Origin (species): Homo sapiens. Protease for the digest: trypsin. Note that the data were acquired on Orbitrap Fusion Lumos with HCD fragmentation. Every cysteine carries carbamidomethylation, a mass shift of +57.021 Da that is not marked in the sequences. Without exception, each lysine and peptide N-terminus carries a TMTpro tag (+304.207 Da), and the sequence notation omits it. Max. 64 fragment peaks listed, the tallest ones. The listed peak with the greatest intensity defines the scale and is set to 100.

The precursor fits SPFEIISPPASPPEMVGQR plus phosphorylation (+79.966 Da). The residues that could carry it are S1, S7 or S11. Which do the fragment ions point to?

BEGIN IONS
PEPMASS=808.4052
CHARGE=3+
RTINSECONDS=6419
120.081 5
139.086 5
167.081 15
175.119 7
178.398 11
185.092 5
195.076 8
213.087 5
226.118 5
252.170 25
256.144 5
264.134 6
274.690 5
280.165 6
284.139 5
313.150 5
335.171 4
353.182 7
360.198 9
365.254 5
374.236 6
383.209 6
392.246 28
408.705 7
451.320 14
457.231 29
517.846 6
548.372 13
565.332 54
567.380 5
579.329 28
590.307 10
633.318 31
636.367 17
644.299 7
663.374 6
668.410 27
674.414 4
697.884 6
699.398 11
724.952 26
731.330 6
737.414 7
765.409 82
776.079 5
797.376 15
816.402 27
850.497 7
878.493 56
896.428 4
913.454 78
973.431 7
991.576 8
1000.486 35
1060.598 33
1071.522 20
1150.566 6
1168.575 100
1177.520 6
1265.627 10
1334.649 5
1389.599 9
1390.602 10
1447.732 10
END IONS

Ion(s) y12++ at 633.318, y9 at 1000.486 and y11 at 1168.575: match for S7, no match for S11. The signal assigned to b1 at 392.246, b4 at 765.409 and b5 at 878.493 is compatible with S7 and not with S1. The site is S7, and the peptide is written SPFEIIS[+79.9663]PPASPPEMVGQR.

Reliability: 0.99
Explained peaks:
1168.575: y11
765.409: b4
913.454: y8
878.493: b5
1000.486: y9
1060.598: b7-H3PO4
633.318: y12++
457.231: y8++
392.246: b1
816.402: y7
1071.522: y10
636.367: b3
167.081: internal SP-H2O
1265.627: y12
590.307: y5
1447.732: y14-H3PO4
360.198: y3
991.576: b6
850.497: a5
353.182: internal PPAS
408.705: y7++
175.119: y1
737.414: a4
1150.566: y11-H2O
120.081: Imm-F
185.092: internal SP
896.428: y8-NH3